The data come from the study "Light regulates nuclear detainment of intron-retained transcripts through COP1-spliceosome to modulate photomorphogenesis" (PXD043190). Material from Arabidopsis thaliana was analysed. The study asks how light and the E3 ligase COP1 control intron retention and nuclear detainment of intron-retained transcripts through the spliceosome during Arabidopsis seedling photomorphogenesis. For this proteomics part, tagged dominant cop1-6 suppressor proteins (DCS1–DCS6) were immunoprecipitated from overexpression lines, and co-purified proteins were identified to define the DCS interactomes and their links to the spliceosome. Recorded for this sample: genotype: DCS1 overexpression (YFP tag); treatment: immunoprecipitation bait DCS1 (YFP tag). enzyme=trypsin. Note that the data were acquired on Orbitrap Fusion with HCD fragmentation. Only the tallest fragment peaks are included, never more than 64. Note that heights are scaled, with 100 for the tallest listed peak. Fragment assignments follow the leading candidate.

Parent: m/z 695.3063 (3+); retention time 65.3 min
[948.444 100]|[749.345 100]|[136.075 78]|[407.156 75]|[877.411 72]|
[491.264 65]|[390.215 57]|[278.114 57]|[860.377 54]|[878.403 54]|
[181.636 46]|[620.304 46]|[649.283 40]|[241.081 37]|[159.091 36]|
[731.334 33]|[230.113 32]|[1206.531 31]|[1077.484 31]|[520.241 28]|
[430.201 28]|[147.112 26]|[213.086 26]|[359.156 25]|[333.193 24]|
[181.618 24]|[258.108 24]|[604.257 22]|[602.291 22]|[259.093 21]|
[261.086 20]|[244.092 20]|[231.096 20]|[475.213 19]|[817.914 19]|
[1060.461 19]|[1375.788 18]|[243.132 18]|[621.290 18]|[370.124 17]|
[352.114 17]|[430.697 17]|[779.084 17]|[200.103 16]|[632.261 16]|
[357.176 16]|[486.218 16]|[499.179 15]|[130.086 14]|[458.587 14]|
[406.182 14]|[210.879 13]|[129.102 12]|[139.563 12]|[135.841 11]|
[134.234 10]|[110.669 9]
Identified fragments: y1 +K at 147.112 | y2 +W at 333.193 | y3 +G at 390.215 | y4 +T at 491.264 | y5 +E at 620.304 | y6 +E at 749.345 | y7 +Q at 877.411 | y8 +A at 948.444 | y9 +E at 1077.484 | y10 +E at 1206.531 | b2 +YN at 278.114 | b3 +E at 407.156 | b4 +L at 520.241 | b5 +E at 649.283 | y1-H2O at 129.102 | y1-NH3 at 130.086 | y5-H2O at 602.291 | y6-H2O at 731.334 | y7-H2O++ at 430.201 | y7-NH3++ at 430.697 | y9-NH3 at 1060.461 | b2-NH3 at 261.086 | b5-NH3 at 632.261 | b7-H2O at 860.377 | a5 at 621.290 | AQ internal at 200.103 | ET-H2O internal at 213.086 | TQ internal at 230.113 | ET internal at 231.096 | EE-H2O internal at 241.081 | EL internal at 243.132 | NE internal at 244.092 | QE internal at 258.108 | EE internal at 259.093 | NEL internal at 357.176 | ETQ internal at 359.156 | NELE internal at 486.218 | immonium Y at 136.075 | immonium W at 159.091
Suggested sequence: YNELETQEEAQEETGWK [99%]
Modified residues: none; Formula: C89H130N22O36; Matched intensity: 80%; Observed mass: 2082.897 Da; Residues whose order the peaks leave open: Y1-N2, T6-Q7